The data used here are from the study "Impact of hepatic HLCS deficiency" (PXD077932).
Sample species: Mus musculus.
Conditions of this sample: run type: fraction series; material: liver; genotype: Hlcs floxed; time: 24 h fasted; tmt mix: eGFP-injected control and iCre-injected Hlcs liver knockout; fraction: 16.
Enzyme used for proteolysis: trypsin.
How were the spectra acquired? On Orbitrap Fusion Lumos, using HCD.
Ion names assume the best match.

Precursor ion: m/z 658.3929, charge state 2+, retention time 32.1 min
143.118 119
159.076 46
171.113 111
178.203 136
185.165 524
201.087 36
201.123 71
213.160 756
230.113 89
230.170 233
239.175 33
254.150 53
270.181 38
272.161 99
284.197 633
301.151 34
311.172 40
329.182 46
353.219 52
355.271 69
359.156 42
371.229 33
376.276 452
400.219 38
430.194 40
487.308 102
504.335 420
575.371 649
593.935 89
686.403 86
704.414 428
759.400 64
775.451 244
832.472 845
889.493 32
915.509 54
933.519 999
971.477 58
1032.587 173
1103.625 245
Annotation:
ion	m/z
y1 +K(+229.16)	376.28
y2 +Q	504.34
y3 +A	575.37
y4 +E	704.41
y5 +A	775.45
y6 +G	832.47
y7 +T	933.52
y8 +V	1032.59
y9 +A	1103.63
b2 +IV	213.16
b3 +A	284.20
y2-NH3	487.31
y4-H2O	686.40
y7-H2O	915.51
a2	185.17
int. VA-CO	143.12
int. TG	159.08
int. VA	171.11
int. AE	201.09
int. VT	201.12
int. TGA	230.11
int. AVT-H2O	254.15
int. VAV	270.18
int. AVT	272.16
int. AVTG	329.18
int. TGAE	359.16
int. VAVT	371.23
intact tag	230.17
Sequence: IVAVTGAEAQK(+229.16), probability 99%
Chemical formula: C55[13C]4H103N14[15N]O18
Error: +0.2 ppm
Matched intensity: 92%
Backbone bonds with an ion: 9 of 10
Protein match: Alanine--tRNA ligase, cytoplasmic (Aars1, Q8BGQ7)
Species: Mus musculus